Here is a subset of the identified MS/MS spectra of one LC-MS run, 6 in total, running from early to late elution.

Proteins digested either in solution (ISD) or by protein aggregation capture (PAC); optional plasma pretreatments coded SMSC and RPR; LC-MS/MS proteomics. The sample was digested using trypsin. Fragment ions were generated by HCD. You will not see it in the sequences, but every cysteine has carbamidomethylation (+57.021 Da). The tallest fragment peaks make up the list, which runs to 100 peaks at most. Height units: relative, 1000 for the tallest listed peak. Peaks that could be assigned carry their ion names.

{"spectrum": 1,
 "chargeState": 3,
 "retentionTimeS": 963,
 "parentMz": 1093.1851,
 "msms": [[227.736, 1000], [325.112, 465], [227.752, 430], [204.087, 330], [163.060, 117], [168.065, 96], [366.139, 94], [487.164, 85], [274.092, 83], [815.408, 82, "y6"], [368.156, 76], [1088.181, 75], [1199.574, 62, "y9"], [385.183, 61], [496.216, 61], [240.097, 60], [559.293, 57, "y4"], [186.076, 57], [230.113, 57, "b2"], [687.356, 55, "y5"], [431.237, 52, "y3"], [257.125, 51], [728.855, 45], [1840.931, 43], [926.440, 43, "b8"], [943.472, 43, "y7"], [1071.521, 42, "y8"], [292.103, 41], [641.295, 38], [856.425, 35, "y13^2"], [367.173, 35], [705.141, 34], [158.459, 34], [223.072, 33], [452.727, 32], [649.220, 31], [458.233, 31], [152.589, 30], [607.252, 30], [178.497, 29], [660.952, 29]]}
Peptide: TQPQSQQQQQQQQQQQQQQQQQQQQR (prob. 90%)
Backbone bonds with an ion: 10 of 25

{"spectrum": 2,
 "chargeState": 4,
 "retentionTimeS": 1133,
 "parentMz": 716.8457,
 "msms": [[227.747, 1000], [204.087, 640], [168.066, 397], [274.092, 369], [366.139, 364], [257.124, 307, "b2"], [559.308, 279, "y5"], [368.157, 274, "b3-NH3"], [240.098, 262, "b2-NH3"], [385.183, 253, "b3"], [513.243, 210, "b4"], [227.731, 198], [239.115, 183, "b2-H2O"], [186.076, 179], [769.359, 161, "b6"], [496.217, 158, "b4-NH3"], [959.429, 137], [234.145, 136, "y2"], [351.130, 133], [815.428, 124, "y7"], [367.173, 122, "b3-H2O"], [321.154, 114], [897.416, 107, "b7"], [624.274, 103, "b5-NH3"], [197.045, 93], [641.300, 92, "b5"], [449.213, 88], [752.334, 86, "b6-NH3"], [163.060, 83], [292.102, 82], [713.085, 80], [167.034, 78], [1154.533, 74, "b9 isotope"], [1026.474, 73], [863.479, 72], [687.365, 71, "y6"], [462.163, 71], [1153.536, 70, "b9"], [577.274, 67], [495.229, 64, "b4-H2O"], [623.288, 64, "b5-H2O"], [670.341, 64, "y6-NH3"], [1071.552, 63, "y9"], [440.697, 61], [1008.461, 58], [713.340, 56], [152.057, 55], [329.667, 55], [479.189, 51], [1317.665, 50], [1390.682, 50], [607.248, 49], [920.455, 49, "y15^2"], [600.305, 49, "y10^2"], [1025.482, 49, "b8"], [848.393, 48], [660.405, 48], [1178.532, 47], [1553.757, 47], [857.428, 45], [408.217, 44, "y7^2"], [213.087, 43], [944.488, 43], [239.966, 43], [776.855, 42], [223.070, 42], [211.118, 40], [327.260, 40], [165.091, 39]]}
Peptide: QQQQQQQQQQQQQQQQQQPDLSK (prob. 99%)
Backbone bonds with an ion: 14 of 22

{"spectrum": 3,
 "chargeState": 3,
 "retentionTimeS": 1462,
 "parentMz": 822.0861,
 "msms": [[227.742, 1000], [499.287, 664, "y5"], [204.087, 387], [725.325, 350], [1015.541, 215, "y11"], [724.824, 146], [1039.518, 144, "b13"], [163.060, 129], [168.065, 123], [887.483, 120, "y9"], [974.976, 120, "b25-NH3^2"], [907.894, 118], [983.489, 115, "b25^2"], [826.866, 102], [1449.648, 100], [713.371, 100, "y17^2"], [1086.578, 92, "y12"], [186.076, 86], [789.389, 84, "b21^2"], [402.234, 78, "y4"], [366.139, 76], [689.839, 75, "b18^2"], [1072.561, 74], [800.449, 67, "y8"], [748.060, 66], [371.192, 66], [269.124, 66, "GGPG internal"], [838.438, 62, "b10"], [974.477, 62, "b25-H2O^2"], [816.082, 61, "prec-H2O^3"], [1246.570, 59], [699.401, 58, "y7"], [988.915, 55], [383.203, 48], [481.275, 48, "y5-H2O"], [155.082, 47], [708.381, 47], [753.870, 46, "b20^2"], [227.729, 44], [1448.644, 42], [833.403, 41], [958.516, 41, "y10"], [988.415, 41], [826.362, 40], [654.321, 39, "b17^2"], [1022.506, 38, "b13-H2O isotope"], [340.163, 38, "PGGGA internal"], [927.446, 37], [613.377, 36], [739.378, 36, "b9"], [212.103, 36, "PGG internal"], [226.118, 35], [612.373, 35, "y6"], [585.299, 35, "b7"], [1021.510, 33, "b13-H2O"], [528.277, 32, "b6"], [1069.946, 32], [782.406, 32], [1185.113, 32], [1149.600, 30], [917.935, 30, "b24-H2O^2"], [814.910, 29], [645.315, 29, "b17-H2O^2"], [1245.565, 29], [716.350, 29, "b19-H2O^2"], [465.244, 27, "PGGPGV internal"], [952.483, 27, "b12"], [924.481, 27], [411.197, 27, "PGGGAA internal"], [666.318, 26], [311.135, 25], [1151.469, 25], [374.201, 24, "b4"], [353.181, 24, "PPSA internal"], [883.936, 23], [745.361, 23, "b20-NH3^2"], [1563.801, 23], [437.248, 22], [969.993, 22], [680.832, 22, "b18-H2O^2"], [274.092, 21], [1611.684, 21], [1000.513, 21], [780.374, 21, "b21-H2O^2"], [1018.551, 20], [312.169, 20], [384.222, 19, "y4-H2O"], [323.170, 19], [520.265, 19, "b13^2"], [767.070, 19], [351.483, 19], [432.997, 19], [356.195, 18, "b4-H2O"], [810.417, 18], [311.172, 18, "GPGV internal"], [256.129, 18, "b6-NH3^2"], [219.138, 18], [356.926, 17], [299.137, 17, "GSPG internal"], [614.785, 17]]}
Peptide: KTGSPGGPGVGGSPGGGAAGASTSLPPSAK (prob. 99%)
Backbone bonds with an ion: 17 of 29

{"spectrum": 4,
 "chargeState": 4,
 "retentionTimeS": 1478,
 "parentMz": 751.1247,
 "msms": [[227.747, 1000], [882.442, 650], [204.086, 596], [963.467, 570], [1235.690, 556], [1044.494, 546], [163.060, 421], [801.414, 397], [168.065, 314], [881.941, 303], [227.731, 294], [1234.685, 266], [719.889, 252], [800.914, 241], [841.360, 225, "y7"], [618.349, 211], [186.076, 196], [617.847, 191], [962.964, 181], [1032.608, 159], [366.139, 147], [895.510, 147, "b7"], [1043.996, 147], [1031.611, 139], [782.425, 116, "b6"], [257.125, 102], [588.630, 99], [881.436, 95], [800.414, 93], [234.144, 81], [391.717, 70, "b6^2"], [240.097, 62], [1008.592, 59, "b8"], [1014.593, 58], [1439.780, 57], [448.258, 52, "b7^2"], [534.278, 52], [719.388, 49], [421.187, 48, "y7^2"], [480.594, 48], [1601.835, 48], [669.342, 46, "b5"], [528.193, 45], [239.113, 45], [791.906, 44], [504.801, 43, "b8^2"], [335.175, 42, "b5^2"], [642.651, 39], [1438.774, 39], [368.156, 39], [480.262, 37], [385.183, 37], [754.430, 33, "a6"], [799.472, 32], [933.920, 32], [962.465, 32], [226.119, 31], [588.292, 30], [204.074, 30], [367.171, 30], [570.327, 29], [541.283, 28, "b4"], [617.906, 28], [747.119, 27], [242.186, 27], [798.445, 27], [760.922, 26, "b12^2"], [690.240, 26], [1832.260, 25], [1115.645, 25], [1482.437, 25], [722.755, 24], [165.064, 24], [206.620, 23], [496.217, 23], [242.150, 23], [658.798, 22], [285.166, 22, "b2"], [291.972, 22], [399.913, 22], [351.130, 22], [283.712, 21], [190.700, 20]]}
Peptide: RQQQQLLIQQQQQQQQQPQQNHMS (prob. 90%)
Backbone bonds with an ion: 8 of 23

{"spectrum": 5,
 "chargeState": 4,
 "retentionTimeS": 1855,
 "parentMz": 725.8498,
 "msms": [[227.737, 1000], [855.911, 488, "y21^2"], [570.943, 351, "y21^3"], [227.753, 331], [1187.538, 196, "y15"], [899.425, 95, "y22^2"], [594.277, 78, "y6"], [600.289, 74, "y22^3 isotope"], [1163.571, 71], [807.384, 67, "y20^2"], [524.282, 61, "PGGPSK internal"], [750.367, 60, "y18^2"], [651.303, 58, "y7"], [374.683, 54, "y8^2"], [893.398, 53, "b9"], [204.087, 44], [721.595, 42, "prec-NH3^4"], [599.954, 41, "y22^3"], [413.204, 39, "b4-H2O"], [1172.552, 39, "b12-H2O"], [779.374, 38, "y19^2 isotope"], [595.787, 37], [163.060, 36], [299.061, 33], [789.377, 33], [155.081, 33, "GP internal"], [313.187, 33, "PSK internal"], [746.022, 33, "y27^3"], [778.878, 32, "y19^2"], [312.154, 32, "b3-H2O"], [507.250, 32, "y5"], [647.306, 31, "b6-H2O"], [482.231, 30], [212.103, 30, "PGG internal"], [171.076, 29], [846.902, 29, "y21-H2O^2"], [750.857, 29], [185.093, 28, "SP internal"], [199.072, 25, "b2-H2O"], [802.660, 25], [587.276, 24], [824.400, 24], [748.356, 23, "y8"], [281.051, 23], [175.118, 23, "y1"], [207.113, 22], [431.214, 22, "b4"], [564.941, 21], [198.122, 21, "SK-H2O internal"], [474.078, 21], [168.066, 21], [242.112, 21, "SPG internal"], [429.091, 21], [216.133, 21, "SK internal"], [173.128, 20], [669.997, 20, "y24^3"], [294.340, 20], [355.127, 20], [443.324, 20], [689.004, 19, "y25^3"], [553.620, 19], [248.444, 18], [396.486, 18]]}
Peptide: ESLTSFGNGPLSPGGPSKPGGGGGGPGSGSTSR (prob. 90%)
Backbone bonds with an ion: 15 of 32

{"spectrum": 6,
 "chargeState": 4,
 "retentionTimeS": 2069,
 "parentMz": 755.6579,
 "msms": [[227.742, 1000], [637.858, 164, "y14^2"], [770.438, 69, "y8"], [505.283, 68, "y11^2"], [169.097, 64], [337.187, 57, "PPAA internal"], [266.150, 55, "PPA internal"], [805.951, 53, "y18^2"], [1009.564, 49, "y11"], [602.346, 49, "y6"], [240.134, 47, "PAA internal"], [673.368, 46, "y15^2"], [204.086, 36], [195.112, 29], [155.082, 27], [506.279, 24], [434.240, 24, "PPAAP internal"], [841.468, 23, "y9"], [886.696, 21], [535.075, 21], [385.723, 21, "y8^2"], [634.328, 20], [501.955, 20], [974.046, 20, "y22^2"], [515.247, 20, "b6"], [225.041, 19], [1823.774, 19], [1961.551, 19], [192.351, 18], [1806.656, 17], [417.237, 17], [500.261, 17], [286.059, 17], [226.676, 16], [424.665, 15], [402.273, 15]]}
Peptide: EAASGVTVTVTGPPAAPAPAPPAPAAPAPGTLSK (prob. 90%)
Backbone bonds with an ion: 9 of 33